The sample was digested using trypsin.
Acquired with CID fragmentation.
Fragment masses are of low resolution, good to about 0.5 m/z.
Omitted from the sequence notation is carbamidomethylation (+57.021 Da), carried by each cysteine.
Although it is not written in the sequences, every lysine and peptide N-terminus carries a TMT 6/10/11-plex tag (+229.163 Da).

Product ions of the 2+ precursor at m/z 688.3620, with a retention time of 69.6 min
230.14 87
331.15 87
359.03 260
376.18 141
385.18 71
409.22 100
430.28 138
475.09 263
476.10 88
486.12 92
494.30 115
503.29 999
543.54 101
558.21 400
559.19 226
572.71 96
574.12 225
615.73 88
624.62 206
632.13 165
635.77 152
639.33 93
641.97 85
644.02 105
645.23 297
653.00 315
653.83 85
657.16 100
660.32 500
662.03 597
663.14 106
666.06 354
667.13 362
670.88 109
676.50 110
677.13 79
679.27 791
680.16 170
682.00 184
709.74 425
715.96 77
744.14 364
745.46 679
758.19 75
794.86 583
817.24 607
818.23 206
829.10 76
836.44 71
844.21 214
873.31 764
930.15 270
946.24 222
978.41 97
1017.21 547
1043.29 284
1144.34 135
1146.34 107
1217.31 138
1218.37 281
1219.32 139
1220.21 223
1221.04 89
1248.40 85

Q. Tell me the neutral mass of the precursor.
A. Neutral mass: 1374.709 Da; formula: (m/z − 1.00728) × 2.

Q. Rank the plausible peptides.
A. EAQWEGLTGR, almost certain, 99%

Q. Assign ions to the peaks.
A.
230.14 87 ?
331.15 87 a1
359.03 260 b1
376.18 141 ?
385.18 71 ?
409.22 100 ?
430.28 138 b2
475.09 263 ?
476.10 88 ?
486.12 92 y5-NH3
494.30 115 ?
503.29 999 y5
543.54 101 ?
558.21 400 b3
559.19 226 ?
572.71 96 ?
574.12 225 ?
615.73 88 ?
624.62 206 ?
632.13 165 y6
635.77 152 ?
639.33 93 ?
641.97 85 ?
644.02 105 ?
645.23 297 ?
653.00 315 ?
653.83 85 ?
657.16 100 ?
660.32 500 ?
662.03 597 ?
663.14 106 ?
666.06 354 ?
667.13 362 ?
670.88 109 ?
676.50 110 ?
677.13 79 ?
679.27 791 precursor-H2O²⁺
680.16 170 ?
682.00 184 ?
709.74 425 ?
715.96 77 a4
744.14 364 b4
745.46 679 ?
758.19 75 ?
794.86 583 ?
817.24 607 ?
818.23 206 ?
829.10 76 ?
836.44 71 ?
844.21 214 ?
873.31 764 b5
930.15 270 b6
946.24 222 y8
978.41 97 ?
1017.21 547 y9
1043.29 284 b7
1144.34 135 b8
1146.34 107 ?
1217.31 138 ?
1218.37 281 ?
1219.32 139 ?
1220.21 223 ?
1221.04 89 ?
1248.40 85 ?

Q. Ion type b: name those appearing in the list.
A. b1, b2, b3, b4, b5, b6, b7 and b8.